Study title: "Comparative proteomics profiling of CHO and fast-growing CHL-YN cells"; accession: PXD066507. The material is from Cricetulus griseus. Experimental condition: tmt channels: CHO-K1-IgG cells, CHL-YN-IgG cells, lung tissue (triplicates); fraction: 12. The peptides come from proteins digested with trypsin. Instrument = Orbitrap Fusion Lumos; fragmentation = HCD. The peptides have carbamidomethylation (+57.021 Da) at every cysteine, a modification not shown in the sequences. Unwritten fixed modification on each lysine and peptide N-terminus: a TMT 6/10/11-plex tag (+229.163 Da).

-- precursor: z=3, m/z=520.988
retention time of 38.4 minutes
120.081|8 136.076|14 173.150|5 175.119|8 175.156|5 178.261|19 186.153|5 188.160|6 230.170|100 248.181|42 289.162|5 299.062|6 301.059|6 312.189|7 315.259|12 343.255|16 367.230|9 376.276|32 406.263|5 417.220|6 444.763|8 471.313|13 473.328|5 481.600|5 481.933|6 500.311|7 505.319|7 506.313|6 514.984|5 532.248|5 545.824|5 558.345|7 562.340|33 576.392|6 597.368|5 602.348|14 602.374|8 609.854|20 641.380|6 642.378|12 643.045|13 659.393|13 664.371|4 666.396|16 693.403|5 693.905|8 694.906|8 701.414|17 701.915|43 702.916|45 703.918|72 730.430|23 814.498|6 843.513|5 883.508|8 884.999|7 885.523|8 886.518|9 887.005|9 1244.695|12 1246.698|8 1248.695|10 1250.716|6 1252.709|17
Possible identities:
1. IQSTALRGEK, high
Elemental formula: C62[13C]8H123N17[15N]2O20; Explained intensity: 38%
Fragment ions: [(376.276, "y_1 +K"), (505.319, "y_2 +E"), (562.340, "y_3 +G"), (545.824, "y_8²⁺"), (609.854, "y_9²⁺ +Q"), (343.255, "b_1 +I"), (471.313, "b_2 +Q"), (558.345, "b_3 +S"), (659.393, "b_4 +T"), (730.430, "b_5 +A"), (843.513, "b_6 +L"), (500.311, "b_7²⁺ +R"), (701.414, "y_4-NH3"), (814.498, "y_5-NH3"), (641.380, "b_4-H2O"), (315.259, "a_1"), (514.984, "prec-H2O³⁺"), (230.170, "tag ion")]